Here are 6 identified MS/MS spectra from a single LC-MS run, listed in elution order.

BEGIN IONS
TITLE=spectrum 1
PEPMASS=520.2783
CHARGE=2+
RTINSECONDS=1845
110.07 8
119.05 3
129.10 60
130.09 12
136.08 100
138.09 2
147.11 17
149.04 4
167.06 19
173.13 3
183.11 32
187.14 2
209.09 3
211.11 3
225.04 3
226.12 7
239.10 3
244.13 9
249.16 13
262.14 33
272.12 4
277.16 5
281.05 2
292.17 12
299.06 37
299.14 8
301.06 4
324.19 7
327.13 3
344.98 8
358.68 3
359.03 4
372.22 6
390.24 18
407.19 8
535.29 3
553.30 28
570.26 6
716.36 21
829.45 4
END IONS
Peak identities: y1 147.11 | y2 262.14 | y3 390.24 | y4 553.30 | y4 2+ 277.16 | y5 716.36 | y5 2+ 358.68 | y6 829.45 | b2 211.11 | b3 324.19 | y1-H2O 129.10 | y1-NH3 130.09 | y2-H2O 244.13 | y3-H2O 372.22 | y4-H2O 535.29 | a2 183.11 | internal YK 292.17 | internal YY-CO 299.14 | internal YY 327.13 | internal YKD 407.19 | internal YYKD 570.26 | immonium Y 136.08
Best candidate: [Gln->pyro-Glu]-QVLYYKDK
Estimated confidence: very strong
Organism: Equus caballus

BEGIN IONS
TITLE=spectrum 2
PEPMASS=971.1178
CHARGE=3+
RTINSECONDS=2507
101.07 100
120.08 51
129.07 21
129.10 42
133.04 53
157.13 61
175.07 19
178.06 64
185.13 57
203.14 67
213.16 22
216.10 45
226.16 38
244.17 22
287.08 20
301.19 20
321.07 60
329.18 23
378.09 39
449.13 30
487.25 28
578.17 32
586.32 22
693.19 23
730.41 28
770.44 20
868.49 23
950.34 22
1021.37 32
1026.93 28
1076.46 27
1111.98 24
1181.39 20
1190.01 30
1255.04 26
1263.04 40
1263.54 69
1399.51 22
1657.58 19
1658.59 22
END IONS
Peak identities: y2 203.14 | b2 321.07 | b3 378.09 | b4 449.13 | b5 578.17 | b6 693.19 | b8 950.34 | b9 1021.37 | b10 1181.39 | b12 1399.51 | b14 1657.58 | b18 2+ 1026.93 | b19 2+ 1076.46 | b20 2+ 1111.98 | b23 2+ 1263.04 | y2-H2O 185.13 | b22-H2O 2+ 1190.01 | a1 133.04 | internal GA 129.07 | internal SS 175.07 | internal LV 213.16 | internal SQ 216.10 | internal PK 226.16 | internal KEA 329.18 | immonium Q 101.07 | immonium F 120.08 | b23 2+ isotope 1263.54 | b14 isotope 1658.59
Best candidate: C[Carbamidomethyl]C[Carbamidomethyl]GAEDKEAC[Carbamidomethyl]FAEEGPKLVASSQLALA
Estimated confidence: very strong
Organism: Equus caballus

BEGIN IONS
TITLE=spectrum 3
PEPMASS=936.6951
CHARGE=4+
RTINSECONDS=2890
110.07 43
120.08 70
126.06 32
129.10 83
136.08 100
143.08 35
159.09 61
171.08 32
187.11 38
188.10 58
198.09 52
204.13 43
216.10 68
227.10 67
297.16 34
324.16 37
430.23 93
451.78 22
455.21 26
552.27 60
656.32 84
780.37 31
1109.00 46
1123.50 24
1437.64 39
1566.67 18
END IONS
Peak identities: y2 204.13 | y4 430.23 | y6 656.32 | y10 1123.50 | y12 1437.64 | y19 2+ 1109.00 | b2 216.10 | y1-H2O 129.10 | y2-NH3 187.11 | b2-H2O 198.09 | b3-H2O 297.16 | a2 188.10 | internal PE 227.10 | internal PPE 324.16 | internal PEID 455.21 | internal PPEID 552.27 | immonium H 110.07 | immonium F 120.08 | immonium Y 136.08 | immonium W 159.09
Best candidate: NTVSVTC[Carbamidomethyl]LVKDFYPPEIDVEWQSNEHPEPEGK
Estimated confidence: strong
Organism: Equus caballus

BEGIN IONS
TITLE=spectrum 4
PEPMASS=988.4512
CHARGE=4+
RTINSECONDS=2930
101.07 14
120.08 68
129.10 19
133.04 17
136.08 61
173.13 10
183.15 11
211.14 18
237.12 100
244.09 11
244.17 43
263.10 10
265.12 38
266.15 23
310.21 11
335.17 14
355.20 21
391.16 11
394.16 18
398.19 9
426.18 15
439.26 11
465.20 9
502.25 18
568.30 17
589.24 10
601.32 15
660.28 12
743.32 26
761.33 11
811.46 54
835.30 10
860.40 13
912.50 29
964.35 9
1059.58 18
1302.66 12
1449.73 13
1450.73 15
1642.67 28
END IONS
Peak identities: y2 244.17 | y4 502.25 | y5 601.32 | y7 811.46 | y8 912.50 | y9 1059.58 | y11 1302.66 | y12 1449.73 | b2 265.12 | b3 394.16 | b4 465.20 | b14 1642.67 | y1-H2O 129.10 | y3-H2O 355.20 | a2 237.12 | internal PL-CO 183.15 | internal PL 211.14 | internal DQ 244.09 | internal FD 263.10 | internal PPA 266.15 | internal PLV 310.21 | internal FDQ 391.16 | internal PPAC[Carbamidomethyl] 426.18 | internal PLVE 439.26 | internal PLVEE 568.30 | internal PPAC[Carbamidomethyl]Y 589.24 | internal PPAC[Carbamidomethyl]YA 660.28 | immonium Q 101.07 | immonium F 120.08 | immonium C(cam) 133.04 | immonium Y 136.08 | y12 isotope 1450.73
Best candidate: TYEATLEKC[Carbamidomethyl]C[Carbamidomethyl]AEADPPAC[Carbamidomethyl]YATVFDQFTPLVEEPK
Estimated confidence: strong
Organism: Equus caballus

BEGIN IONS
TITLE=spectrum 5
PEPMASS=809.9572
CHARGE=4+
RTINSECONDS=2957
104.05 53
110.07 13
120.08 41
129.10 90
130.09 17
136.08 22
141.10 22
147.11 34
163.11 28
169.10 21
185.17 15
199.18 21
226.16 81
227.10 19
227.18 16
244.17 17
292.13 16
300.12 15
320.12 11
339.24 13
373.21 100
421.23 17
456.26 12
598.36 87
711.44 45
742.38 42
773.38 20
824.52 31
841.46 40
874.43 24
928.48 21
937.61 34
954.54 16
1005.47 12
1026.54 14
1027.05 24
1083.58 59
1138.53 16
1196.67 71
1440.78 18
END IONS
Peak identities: y1 147.11 | y3 373.21 | y5 598.36 | y6 711.44 | y7 824.52 | y8 937.61 | b4 456.26 | b7 742.38 | b8 841.46 | b8 2+ 421.23 | b9 954.54 | b10 1083.58 | b11 1196.67 | b13 1440.78 | b17 2+ 928.48 | y1-H2O 129.10 | y1-NH3 130.09 | b2-NH3 2+ 120.08 | b19-H2O 2+ 1026.54 | internal LI-CO 199.18 | internal PK 226.16 | internal PE 227.10 | internal LI 227.18 | internal LPK 339.24 | immonium M 104.05 | b19-H2O 2+ isotope 1027.05
Best candidate: RVAEGTQVIELPFKGDDITMVLILPKPEK
Estimated confidence: very strong
Organism: Equus caballus

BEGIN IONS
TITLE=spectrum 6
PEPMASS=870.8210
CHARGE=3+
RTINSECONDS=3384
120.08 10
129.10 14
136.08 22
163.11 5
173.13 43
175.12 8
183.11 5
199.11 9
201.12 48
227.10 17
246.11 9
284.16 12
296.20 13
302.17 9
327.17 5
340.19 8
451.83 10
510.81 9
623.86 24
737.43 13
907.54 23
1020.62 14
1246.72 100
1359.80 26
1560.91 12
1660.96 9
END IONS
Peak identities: y1 175.12 | y6 737.43 | y8 907.54 | y9 1020.62 | y9 2+ 510.81 | y11 1246.72 | y11 2+ 623.86 | y12 1359.80 | y15 1660.96 | b2 201.12 | b2-H2O 183.11 | b3-H2O 296.20 | a2 173.13 | internal PE-CO 199.11 | internal PE 227.10 | internal SGT 246.11 | internal LTS-H2O 284.16 | internal LTS 302.17 | internal LPE 340.19 | immonium F 120.08 | immonium Y 136.08
Best candidate: LSISGTYDLTSILPELGITKVFSR
Estimated confidence: strong

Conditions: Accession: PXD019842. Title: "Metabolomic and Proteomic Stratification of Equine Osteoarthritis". Derived from Equus caballus. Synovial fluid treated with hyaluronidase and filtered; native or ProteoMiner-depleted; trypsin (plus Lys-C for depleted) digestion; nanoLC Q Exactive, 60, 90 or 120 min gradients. Sample conditions: material: synovial fluid; extract: native (no depletion). The protein sample was treated with trypsin for digestion. MS used: Q Exactive.